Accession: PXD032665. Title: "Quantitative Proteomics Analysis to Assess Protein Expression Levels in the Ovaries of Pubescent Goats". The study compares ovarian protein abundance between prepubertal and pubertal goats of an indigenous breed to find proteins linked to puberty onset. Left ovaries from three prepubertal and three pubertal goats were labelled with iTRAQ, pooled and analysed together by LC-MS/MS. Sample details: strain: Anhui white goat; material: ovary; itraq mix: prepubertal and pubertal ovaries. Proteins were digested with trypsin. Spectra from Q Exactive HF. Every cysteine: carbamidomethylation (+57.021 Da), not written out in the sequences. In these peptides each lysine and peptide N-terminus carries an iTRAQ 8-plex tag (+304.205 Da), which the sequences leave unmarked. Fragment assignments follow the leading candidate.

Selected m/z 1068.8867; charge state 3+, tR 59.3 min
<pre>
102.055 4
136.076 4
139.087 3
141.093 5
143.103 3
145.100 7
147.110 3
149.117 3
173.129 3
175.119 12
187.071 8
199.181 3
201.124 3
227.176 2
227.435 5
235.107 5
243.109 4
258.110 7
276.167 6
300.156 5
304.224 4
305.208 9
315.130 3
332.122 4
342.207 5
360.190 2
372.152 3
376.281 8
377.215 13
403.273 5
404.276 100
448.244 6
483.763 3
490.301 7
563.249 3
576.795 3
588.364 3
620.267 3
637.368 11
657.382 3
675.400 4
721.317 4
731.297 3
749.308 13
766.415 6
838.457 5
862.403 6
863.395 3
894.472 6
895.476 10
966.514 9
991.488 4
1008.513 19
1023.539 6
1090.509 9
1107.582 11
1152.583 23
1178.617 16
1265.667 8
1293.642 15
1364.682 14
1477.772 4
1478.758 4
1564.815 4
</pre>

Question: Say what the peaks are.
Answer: y1 +R at 175.12, y2 +T at 276.17, y3 +T at 377.22, y4 +L at 490.30, y5 +F at 637.37, y6 +E at 766.42, y7 +Q at 894.47, y8 +N at 1008.51, y9 +V at 1107.58, y10 +A at 1178.62, y11 +D at 1293.64, y12 +A at 1364.68, y13 +L at 1477.77, y14 +S at 1564.82, b1 +V at 404.28, b3 +PS at 588.36, b4 +S at 675.40, b5 +Y at 838.46, b6 +G at 895.48, b7 +A at 966.51, b8 +G at 1023.54, b9 +E at 1152.58, b10 +L at 1265.67, y3-NH3 at 360.19, y8-NH3 at 991.49, b4-H2O at 657.38, a1 at 376.28, int(SL-CO) at 173.13, int(GE) at 187.07, int(LL-CO) at 199.18, int(SL) at 201.12, int(LL) at 227.18, int(FS) at 235.11, int(NQ) at 243.11, int(QE) at 258.11, int(GEL) at 300.16, int(GAGE) at 315.13, int(NQE) at 372.15, int(PSSYGA) at 563.25, immonium E at 102.06, immonium Y at 136.08

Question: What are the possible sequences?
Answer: VPSSYGAGELLDFSLADAVNQEFLTTR
How sure: high